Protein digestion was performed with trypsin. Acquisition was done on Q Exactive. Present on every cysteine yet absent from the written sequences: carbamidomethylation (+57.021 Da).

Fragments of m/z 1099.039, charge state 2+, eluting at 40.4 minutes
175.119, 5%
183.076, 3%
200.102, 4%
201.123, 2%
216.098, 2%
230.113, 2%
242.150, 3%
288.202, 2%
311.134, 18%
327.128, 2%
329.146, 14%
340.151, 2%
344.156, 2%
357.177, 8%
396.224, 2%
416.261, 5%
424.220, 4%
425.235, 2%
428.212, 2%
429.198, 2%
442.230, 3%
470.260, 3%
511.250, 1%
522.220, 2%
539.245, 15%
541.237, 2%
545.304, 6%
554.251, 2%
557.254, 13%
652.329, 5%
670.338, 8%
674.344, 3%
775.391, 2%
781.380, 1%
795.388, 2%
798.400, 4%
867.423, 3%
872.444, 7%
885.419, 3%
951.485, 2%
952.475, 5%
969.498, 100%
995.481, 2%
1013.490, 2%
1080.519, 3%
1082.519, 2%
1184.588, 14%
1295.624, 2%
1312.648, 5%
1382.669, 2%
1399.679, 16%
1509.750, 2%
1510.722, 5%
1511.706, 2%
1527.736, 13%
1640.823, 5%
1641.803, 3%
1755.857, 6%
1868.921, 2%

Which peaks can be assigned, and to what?
175.119 -> y1+ +R, 288.202 -> y2+ +L, 416.261 -> y3+ +Q, 545.304 -> y4+ +E, 674.344 -> y5+ +E, 775.391 -> y6+ +T, 872.444 -> y7+ +P, 969.498 -> y8+ +P, 1184.588 -> y10+ +SQ, 1312.648 -> y11+ +Q, 1399.679 -> y12+ +S, 1527.736 -> y13+ +Q, 1640.823 -> y14+ +I, 1755.857 -> y15+ +D, 1868.921 -> y16+ +L, 329.146 -> b3+ +EAQ, 442.230 -> b4+ +L, 557.254 -> b5+ +D, 670.338 -> b6+ +I, 798.400 -> b7+ +Q, 1013.490 -> b9+ +SQ, 951.485 -> y8-H2O+, 952.475 -> y8-NH3+, 1080.519 -> y9-NH3+, 1295.624 -> y11-NH3+, 1510.722 -> y13-NH3+, 183.076 -> b2-H2O+, 311.134 -> b3-H2O+, 424.220 -> b4-H2O+, 539.245 -> b5-H2O+, 652.329 -> b6-H2O+, 781.380 -> b7-NH3+, 867.423 -> b8-H2O+, 995.481 -> b9-H2O+, 1082.519 -> b10-H2O+, 200.102 -> internal AQ, 216.098 -> internal QS, 242.150 -> internal QL, 344.156 -> internal QSQ, 357.177 -> internal QLD, 428.212 -> internal AQLD, 470.260 -> internal QLDI

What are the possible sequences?
#1 EAQLDIQSQSQPPTEEQLR - 99%